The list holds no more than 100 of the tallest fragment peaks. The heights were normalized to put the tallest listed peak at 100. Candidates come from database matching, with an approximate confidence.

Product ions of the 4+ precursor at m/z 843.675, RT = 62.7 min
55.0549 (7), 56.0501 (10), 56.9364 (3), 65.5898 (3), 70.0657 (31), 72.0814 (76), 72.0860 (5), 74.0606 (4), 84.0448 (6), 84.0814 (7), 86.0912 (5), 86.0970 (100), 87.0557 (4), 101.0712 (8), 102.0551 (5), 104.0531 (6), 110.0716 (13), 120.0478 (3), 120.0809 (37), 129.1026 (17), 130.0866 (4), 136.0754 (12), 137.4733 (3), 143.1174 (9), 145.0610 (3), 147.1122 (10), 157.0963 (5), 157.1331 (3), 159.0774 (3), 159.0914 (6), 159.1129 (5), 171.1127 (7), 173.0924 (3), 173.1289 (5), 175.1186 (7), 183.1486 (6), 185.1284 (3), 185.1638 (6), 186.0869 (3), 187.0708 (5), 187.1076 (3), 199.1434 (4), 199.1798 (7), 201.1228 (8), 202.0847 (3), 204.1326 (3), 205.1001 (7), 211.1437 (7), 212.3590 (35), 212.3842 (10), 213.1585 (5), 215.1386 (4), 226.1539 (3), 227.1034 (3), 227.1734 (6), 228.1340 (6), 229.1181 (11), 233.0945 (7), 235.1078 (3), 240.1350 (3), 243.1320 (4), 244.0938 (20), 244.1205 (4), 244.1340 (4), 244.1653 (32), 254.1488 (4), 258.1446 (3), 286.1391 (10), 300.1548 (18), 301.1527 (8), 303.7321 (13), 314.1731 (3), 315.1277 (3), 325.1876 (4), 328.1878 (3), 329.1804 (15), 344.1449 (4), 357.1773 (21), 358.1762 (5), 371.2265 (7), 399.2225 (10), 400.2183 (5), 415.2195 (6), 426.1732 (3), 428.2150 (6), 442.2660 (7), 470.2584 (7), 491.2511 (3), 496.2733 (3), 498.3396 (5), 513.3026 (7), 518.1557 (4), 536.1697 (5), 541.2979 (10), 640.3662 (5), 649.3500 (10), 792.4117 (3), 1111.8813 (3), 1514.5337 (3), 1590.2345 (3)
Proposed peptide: AGDLIAVSGM[Oxidation]EDISVGETVVDPAHHDELPLLR
Reliability: probable, 90%
Lower-ranked matches: none
Modifications: oxidation on M10
Molecular formula: C145H235N39O51S
Calculated monoisotopic mass: 3370.6715 Da
Cleavages seen: 8 of 31
Organism: Fructobacillus tropaeoli
Order not shown by the fragments: A1-D3, S8-D21, P22-L28, P29-L31
Explained peaks: 70.0657: imm P, 72.0814: imm V, 74.0606: imm T, 84.0448: imm E-H2O, 86.0970: imm L/I, 101.0712: a2, 102.0551: imm E, 104.0531: imm M, 110.0716: imm H, 175.1186: y1, 240.1350: int AVS-H2O, 244.0938: b3, 258.1446: int AVS, 286.1391: int GDL, 314.1731: int VVD, 329.1804: a4, 357.1773: b4, 371.2265: int IAVS, 399.2225: int GDLI, 415.2195: int DISV, 442.2660: a5, 470.2584: b5, 498.3396: y4, 513.3026: a6, 541.2979: b6, 640.3662: b7, 649.3500: y11²⁺

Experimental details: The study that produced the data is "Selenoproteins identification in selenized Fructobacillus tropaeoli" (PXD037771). This sample is of Fructobacillus tropaeoli origin. Experimental condition: strain: CRL 2034; material: cell-free extract; medium: MRSf; time: 24 h growth; extract: size-exclusion chromatography selenium peak fraction, trypsin digest. Protease for the digest: trypsin. Spectra were acquired by HCD fragmentation; the instrument was Q Exactive HF.